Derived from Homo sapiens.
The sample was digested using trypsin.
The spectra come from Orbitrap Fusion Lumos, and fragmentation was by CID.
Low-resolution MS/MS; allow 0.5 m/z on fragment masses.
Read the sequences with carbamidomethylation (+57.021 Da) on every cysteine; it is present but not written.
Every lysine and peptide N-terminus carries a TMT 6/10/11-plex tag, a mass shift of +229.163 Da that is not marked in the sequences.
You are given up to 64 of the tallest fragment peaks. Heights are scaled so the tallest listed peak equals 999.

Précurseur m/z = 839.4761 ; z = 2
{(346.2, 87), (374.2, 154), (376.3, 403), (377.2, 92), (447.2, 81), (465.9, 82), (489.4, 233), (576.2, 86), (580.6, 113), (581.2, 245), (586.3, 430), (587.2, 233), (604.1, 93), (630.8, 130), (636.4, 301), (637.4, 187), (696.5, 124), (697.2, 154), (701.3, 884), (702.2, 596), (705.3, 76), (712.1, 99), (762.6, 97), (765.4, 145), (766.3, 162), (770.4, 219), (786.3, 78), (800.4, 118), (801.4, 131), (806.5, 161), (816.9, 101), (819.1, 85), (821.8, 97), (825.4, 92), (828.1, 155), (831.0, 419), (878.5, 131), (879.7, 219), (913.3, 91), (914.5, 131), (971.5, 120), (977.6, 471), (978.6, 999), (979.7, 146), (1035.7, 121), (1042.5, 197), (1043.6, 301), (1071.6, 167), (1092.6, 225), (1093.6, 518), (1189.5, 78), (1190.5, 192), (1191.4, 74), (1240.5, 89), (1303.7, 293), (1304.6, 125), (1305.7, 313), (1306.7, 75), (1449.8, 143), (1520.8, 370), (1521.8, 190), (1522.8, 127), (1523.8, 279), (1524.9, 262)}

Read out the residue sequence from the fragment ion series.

The neutral mass is 1676.938 Da for the 2+ precursor at m/z 839.4761.

From the C-terminus, the y series, with water plus one proton (19.018) as its origin:
y1 376.3: +357.3 = K(+229.16)
y2 489.4: +113.1 = L/I
y3 636.4: +147.0 = F
y4 765.4: +129.0 = E
y5 878.5: +113.1 = L/I
y6 977.6: +99.1 = V
y7 1092.6: +115.0 = D
From the final y ion to the full peptide (MH+): 585.3 = an unread stretch

b series, N-terminal residue first, counted from a proton (1.007):
b2 374.2: +373.2 = a gap that could be G + S, after taking off the terminal +229.16
b4 586.3: +212.1 = a gap that could be D + P, or L/I + V
b5 701.3: +115.0 = D
b6 800.4: +99.1 = V
b7 913.3: +112.9 = L/I
b8 1042.5: +129.2 = E
b9 1189.5: +147.0 = F
Delta mass, final b ion to full peptide (MH+ minus water): 470.4 = a gap that could be K(+229.16) + L/I

Reading, N- to C-terminus: <373.2><212.1>DVLEFLK (unresolved stretches are given as masses). I and L are not distinguished.

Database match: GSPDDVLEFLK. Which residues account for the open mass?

Gap 373.2 -> (tmt)-GS (373.216)
Gap 212.1 -> PD (212.080)
The peptide's calculated mass is 1676.939 Da.

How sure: 0.99
What each peak is:
346.2	a2
374.2	b2
376.3	y1
377.2	y1 isotope
489.4	y2
586.3	b4
636.4	y3
696.5	y10^2+
701.3	b5
765.4	y4
800.4	b6
878.5	y5
913.3	b7
977.6	y6
1042.5	b8
1092.6	y7
1189.5	b9